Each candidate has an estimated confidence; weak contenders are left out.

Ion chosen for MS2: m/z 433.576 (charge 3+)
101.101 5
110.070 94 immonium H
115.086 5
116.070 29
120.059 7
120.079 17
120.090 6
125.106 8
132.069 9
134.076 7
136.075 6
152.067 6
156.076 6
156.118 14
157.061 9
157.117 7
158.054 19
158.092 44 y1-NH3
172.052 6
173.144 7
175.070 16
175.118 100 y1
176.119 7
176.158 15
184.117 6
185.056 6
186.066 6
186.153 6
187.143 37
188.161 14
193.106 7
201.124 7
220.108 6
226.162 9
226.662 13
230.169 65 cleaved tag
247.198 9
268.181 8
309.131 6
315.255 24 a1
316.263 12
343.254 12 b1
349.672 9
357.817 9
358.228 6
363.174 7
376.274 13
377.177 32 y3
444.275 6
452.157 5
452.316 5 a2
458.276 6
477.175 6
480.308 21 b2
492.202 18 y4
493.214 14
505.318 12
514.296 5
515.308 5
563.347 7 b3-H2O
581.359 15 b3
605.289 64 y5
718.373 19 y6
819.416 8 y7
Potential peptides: {"(+229.16)-LHTIIDSDR": 0.90}
Chemical formula: C53[13C]4H96N15[15N]O18
Cleavages seen: 7 of 8
Measured neutral mass: 1297.706 Da

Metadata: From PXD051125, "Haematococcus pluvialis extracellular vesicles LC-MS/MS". Conditions of this sample: organism: Haematococcus pluvialis; material: extracellular vesicles from culture medium; treatment: high light (350 µmol/m2/s) and sodium acetate (45 mM) stress; extract: exosome protein extraction kit, tryptic peptides; method: TMT labelling, HPLC fractionation, LC-MS/MS. Digestion enzyme: trypsin.